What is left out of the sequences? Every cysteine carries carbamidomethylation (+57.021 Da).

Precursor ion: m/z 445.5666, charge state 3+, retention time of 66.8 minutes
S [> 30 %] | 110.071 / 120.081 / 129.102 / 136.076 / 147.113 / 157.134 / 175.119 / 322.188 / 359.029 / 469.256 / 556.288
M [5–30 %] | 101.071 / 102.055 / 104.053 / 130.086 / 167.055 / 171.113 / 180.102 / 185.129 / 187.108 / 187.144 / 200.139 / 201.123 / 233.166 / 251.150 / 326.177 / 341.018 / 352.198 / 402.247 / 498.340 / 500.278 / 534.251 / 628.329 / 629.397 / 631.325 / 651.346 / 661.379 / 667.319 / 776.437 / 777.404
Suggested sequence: TLHLADQSFFR
Est. probability: 99%
Monoisotopic mass: 1333.6779 Da; Precursor error: +0.1 ppm; Share of listed intensity explained: 40%; Cleavages seen: 6 of 10; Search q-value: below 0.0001; From protein: Erythronate-4-phosphate dehydrogenase (pdxB, A0A6N2X0Z5); Measured neutral mass: 1333.678 Da; Order taken from the database: T1-H3, L4-D6
Fragment matches: 120.081 = F immonium, 556.288 = y4, 322.188 = y2, 469.256 = y3, 110.071 = H immonium, 175.119 = y1, 352.198 = b3, 187.144 = a2, 101.071 = Q immonium, 667.319 = y5-NH3, 651.346 = b6, 326.177 = b6++

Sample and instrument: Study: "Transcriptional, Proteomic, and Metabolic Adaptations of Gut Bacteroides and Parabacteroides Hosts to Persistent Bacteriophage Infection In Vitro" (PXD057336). Proteolytic enzyme: trypsin. Instrument and fragmentation method: Orbitrap Exploris 480, HCD.